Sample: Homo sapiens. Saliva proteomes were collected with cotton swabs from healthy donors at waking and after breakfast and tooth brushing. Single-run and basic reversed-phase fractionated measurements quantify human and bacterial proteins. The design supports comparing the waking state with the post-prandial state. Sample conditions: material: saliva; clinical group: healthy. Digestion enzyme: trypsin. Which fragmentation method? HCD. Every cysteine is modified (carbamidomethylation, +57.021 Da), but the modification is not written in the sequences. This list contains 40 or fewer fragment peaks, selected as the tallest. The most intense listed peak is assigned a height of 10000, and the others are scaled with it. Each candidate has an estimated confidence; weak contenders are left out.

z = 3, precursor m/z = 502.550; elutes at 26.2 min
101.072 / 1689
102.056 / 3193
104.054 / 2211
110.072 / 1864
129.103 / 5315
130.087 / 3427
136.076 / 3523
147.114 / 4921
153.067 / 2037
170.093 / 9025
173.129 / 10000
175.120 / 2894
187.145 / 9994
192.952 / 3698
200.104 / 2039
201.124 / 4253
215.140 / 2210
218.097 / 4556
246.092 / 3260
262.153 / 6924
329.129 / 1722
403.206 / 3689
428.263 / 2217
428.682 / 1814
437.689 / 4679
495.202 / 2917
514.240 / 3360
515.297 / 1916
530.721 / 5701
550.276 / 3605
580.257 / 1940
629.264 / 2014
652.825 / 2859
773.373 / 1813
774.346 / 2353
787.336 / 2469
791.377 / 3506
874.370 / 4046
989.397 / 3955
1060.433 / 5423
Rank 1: NMTVADSGTN[+0.9840]HDSR
P(correct): 0.99
Modifications: deamidation on N10
Matched intensity: 53%
Organism: Homo sapiens
Precursor neutral mass: 1504.628 Da
Order not fixed by the main ion series: N1-M2, G8-T9, H11-D12
Matched peaks: [(175.120, "y(1)"), (262.153, "y(2)"), (514.240, "y(4)"), (629.264, "y(5)"), (787.336, "y(7)"), (874.370, "y(8)"), (437.689, "y(8)++"), (989.397, "y(9)"), (495.202, "y(9)++"), (1060.433, "y(10)"), (530.721, "y(10)++"), (580.257, "y(11)++"), (246.092, "b(2)"), (428.682, "y(8)-H2O++"), (329.129, "b(3)-H2O"), (218.097, "a(2)"), (173.129, "int(TV-CO)"), (201.124, "int(TV)"), (403.206, "int(MTVA)"), (104.054, "M immonium"), (110.072, "H immonium")]